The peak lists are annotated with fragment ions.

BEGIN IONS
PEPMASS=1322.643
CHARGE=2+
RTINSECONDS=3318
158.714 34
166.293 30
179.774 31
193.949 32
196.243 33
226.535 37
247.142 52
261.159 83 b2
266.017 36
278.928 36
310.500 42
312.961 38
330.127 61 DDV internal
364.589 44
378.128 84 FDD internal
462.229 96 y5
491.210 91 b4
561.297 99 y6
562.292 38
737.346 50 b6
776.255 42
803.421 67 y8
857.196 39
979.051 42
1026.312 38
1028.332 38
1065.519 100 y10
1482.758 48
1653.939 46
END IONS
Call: LFDDVFVVTDSDLIFDEIVSNGGK
Match probability: 90%
Formula: C120H182N26O41; Calculated mass: 2643.2956 Da; Share of listed intensity explained: 49%; Bond coverage: 7 of 23; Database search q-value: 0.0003; Organism: Flavobacterium johnsoniae; Observed mass: 2643.271 Da; Residues whose order the peaks leave open: L1-F2, V5-F6, V7-I14, F15-D16, E17-I18, S20-K24

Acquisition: Sample from Flavobacterium johnsoniae UW101. Sample conditions: strain: UW101; material: soluble fraction; extract: SDS-PAGE gel bands, trypsin digest. Digested with trypsin. Data acquired on Orbitrap Fusion Lumos.